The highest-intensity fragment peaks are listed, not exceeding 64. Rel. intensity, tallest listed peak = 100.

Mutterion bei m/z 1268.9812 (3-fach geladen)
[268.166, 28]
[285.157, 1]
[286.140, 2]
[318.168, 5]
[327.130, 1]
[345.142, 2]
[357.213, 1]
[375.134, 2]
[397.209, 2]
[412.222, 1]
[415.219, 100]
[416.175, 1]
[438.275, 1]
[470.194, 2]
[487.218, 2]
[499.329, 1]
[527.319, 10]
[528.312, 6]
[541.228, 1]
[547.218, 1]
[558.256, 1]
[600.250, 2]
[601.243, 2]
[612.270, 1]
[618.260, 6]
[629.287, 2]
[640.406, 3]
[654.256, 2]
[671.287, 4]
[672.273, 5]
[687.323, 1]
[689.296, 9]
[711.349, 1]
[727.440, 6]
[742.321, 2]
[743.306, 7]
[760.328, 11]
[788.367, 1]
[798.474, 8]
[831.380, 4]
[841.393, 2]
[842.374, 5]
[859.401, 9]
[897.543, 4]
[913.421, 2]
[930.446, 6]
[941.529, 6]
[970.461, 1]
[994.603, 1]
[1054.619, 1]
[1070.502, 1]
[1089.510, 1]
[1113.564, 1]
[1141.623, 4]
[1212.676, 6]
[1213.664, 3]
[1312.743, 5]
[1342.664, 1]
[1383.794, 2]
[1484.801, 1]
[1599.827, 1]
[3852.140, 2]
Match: MNETAAAAVAGTATVADIFTTAQDTAVASLKDLGLPVAE, probability 90%
Calculated monoisotopic mass: 3803.9139 Da; Error: +2.1 ppm; Intensity explained: 74%; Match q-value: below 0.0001; Measured neutral mass: 3803.922 Da
Ions assigned:
  268.166 internal-GLP
  285.157 internal-AAAA
  286.140 internal-VAD
  318.168 y(3)
  327.130 internal-NET-H2O
  345.142 internal-NET
  357.213 internal-LKD
  375.134 b(3)
  397.209 y(4)-H2O
  415.219 y(4)
  528.312 y(5)
  547.218 b(5)
  600.250 b(6)-H2O
  618.260 b(6)
  671.287 b(7)-H2O
  672.273 b(7)-NH3
  689.296 b(7)
  742.321 b(8)-H2O
  743.306 b(8)-NH3
  760.328 b(8)
  841.393 b(9)-H2O
  842.374 b(9)-NH3
  859.401 b(9)
  913.421 b(10)-NH3
  930.446 b(10)
  941.529 y(9)
  1054.619 y(10)
  1070.502 b(12)-H2O
  1212.676 y(12)

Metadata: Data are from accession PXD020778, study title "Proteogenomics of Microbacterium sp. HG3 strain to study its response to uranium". Sample origin: Microbacterium sp. enzyme=trypsin. Instrument: Q Exactive HF.